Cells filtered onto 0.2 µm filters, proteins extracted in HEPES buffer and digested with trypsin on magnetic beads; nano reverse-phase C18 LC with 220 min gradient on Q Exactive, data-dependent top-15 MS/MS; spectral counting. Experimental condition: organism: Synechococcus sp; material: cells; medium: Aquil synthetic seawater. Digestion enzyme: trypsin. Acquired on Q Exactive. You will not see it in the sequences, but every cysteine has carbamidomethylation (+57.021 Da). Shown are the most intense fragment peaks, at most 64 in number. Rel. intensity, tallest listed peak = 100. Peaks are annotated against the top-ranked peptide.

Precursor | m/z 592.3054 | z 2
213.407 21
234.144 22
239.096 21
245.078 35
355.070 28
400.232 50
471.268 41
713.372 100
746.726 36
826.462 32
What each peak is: 400.23: y(3) +PQR; 471.27: y(4) +A; 713.37: y(6) +NQ; 826.46: y(7) +L; 245.08: b(2) +ED
Leading candidate: EDILNQAPQR
Confidence in the match: very strong
Not ruled out: none found
Monoisotopic mass: 1182.5993 Da
Mass error: -2.6 ppm
Intensity explained: 67%
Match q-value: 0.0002